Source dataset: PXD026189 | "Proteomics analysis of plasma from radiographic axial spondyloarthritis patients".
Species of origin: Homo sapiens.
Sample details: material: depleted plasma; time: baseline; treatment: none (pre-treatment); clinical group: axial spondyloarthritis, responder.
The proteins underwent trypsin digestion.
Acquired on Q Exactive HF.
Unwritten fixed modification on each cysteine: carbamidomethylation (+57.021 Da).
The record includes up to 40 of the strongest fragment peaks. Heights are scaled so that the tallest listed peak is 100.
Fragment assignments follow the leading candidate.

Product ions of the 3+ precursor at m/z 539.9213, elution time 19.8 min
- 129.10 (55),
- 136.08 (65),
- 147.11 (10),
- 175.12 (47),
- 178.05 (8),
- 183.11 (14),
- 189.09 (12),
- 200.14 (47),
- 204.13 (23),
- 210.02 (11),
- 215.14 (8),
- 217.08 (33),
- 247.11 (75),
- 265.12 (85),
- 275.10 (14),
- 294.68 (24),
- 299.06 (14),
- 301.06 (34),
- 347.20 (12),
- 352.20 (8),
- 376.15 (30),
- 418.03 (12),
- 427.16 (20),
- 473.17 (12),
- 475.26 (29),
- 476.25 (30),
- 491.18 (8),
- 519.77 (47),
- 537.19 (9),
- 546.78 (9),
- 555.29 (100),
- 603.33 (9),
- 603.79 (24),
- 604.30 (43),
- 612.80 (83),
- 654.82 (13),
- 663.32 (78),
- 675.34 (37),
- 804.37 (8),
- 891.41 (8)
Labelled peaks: {"y1 +R": 175.12, "y4²⁺ +RKE": 294.68, "y5²⁺ +N[+0.9840]": 352.20, "y7²⁺ +FT": 476.25, "y8²⁺ +S": 519.77, "y9²⁺ +A": 555.29, "y10²⁺ +D": 612.80, "y11²⁺ +T": 663.32, "y10-H2O²⁺": 603.79, "y11-NH3²⁺": 654.82, "b2-H2O": 275.10, "b3-H2O": 376.15, "b4-H2O": 491.18, "a2": 265.12, "int TD-CO": 189.09, "int TD": 217.08, "imm. Y": 136.08}
Leading candidate: EYTDASFTN[+0.9840]RKER [firm, 98%]
Formula: C68H104N20O26; Monoisotopic mass: 1616.7431 Da; Precursor error: -0.6 ppm; Bonds covered: 8 of 12; Source protein: Ceruloplasmin (CP, P00450); Location: 427-439; Protein's organism: Homo sapiens; Neutral mass: 1616.742 Da; Order not fixed by the main ion series: E1-Y2, F7-T8, R10-E12